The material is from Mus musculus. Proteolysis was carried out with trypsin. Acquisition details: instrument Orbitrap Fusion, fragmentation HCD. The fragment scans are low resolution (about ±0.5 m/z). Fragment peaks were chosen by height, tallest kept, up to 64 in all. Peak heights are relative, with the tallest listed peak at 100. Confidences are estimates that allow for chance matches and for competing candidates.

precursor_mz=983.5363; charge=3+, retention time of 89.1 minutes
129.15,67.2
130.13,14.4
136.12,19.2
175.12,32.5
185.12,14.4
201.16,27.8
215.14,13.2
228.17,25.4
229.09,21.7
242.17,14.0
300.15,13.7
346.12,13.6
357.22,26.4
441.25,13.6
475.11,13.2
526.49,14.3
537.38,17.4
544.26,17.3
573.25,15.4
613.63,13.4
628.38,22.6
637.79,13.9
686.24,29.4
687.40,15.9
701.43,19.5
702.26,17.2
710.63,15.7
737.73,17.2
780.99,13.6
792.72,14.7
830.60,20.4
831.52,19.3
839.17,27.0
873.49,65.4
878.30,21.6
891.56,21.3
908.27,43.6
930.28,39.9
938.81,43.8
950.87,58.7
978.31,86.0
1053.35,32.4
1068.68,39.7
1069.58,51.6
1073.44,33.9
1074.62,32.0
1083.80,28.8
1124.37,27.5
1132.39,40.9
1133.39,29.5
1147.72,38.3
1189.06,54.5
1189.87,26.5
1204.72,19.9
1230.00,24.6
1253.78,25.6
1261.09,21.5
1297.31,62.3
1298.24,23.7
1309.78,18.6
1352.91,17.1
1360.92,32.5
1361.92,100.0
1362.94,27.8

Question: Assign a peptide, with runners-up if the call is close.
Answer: VKESEIQYLKQEISSLKDELQTALR (prob. 99%)

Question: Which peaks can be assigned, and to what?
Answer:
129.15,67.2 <unassigned>
130.13,14.4 <unassigned>
136.12,19.2 <Y immonium>
175.12,32.5 <y1>
185.12,14.4 <unassigned>
201.16,27.8 <unassigned>
215.14,13.2 <unassigned>
228.17,25.4 <b2>
229.09,21.7 <unassigned>
242.17,14.0 <unassigned>
300.15,13.7 <unassigned>
346.12,13.6 <unassigned>
357.22,26.4 <b3>
441.25,13.6 <unassigned>
475.11,13.2 <unassigned>
526.49,14.3 <unassigned>
537.38,17.4 <y9^2>
544.26,17.3 <unassigned>
573.25,15.4 <b5>
613.63,13.4 <unassigned>
628.38,22.6 <unassigned>
637.79,13.9 <unassigned>
686.24,29.4 <b6>
687.40,15.9 <b6 isotope>
701.43,19.5 <y6>
702.26,17.2 <unassigned>
710.63,15.7 <unassigned>
737.73,17.2 <y13^2>
780.99,13.6 <unassigned>
792.72,14.7 <unassigned>
830.60,20.4 <y7 or b21^3>
831.52,19.3 <unassigned>
839.17,27.0 <unassigned>
873.49,65.4 <unassigned>
878.30,21.6 <unassigned>
891.56,21.3 <unassigned>
908.27,43.6 <unassigned>
930.28,39.9 <y16^2>
938.81,43.8 <b16^2>
950.87,58.7 <y24^3>
978.31,86.0 <unassigned>
1053.35,32.4 <unassigned>
1068.68,39.7 <unassigned>
1069.58,51.6 <unassigned>
1073.44,33.9 <y9>
1074.62,32.0 <unassigned>
1083.80,28.8 <unassigned>
1124.37,27.5 <b19^2>
1132.39,40.9 <y19^2>
1133.39,29.5 <unassigned>
1147.72,38.3 <unassigned>
1189.06,54.5 <y20^2>
1189.87,26.5 <unassigned>
1204.72,19.9 <unassigned>
1230.00,24.6 <unassigned>
1253.78,25.6 <unassigned>
1261.09,21.5 <unassigned>
1297.31,62.3 <unassigned>
1298.24,23.7 <unassigned>
1309.78,18.6 <unassigned>
1352.91,17.1 <unassigned>
1360.92,32.5 <y12 or y23^2>
1361.92,100.0 <unassigned>
1362.94,27.8 <unassigned>

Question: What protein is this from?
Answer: Myosin phosphatase Rho-interacting protein (Mprip, P97434), residues 907 to 931.

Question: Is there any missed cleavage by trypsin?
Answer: 3 (after K2, K10 and K17).